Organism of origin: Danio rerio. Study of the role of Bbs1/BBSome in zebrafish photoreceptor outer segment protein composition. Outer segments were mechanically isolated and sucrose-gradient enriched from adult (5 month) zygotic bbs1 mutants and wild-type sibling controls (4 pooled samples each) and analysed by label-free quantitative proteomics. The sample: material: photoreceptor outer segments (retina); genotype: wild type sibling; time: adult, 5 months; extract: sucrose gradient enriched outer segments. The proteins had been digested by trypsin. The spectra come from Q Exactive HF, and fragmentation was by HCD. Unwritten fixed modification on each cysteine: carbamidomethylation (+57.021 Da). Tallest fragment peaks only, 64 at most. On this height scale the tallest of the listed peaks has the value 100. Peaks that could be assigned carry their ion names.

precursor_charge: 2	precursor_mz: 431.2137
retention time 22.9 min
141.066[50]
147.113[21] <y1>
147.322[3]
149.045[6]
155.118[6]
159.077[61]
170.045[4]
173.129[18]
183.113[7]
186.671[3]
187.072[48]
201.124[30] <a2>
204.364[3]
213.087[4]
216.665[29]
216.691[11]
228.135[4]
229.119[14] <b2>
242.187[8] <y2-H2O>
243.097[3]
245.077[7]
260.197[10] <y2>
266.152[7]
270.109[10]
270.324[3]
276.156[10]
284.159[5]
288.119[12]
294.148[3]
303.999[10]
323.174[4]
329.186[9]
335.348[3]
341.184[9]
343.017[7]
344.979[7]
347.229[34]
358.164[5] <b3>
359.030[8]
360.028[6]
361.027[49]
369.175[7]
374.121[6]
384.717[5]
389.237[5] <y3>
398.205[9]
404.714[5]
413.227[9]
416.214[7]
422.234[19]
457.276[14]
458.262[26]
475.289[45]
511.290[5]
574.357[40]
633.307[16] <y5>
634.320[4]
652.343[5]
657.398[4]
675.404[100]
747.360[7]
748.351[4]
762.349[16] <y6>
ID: VEEDELK - 70%; or VEDELKE - 20%
More than one peptide fits the precursor and some of the fragments.
Another precursor seems to contribute: GETVQSLK (2+, m/z 431.24): b2 187.07, b3 288.12, y3 347.23, y4 475.29, y5 574.36, y6 675.40